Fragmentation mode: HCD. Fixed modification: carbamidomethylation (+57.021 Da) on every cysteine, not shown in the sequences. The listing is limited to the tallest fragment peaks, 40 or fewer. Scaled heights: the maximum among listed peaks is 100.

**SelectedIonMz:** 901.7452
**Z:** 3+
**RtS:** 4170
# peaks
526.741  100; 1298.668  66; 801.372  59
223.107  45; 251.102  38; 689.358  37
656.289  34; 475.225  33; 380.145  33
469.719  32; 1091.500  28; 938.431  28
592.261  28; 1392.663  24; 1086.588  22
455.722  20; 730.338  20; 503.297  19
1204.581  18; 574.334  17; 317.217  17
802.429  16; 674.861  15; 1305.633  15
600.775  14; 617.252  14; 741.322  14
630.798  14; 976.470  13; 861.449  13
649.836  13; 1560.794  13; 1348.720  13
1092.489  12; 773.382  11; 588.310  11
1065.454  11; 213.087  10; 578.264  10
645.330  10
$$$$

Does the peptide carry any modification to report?
No.

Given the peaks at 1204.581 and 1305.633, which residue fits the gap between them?
The two peaks differ by 101.052; this matches threonine (T), residue mass 101.048.

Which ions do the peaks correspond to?
y3 +GIK = 317.217 | y4 +W = 503.297 | y5 +A = 574.334 | y6 +D = 689.358 | y8 +AT = 861.449 | y9 +D = 976.470 | y10 +D = 1091.500 | y11 +L = 1204.581 | y12 +T = 1305.633 | y13 +S = 1392.663 | b5 = 617.252 | b6 +I = 730.338 | b7 +A = 801.372 | b8 +H = 938.431 | b8^2 = 469.719 | b9^2 +N = 526.741 | b10^2 +M = 592.261 | b11^2 +Q = 656.289 | b19^2 = 1065.454 | y7-17 = 773.382 | b13-18^2 = 741.322

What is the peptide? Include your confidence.
SDREEIAHNMQSTLDDATDAWGIK, 99%

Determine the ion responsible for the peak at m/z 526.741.
The peak at m/z 526.741 belongs to b9^2, i.e. the first 9 residues (SDREEIAHN), charge 2+.

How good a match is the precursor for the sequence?
Compared with the calculated m/z (901.7487), the error amounts to -3.9 ppm.

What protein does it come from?
Stomatin (STOM, P27105), residues 165 to 188.

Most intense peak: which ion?
Assignment for m/z 526.741: b9^2, i.e. the first 9 residues (SDREEIAHN), charge 2+.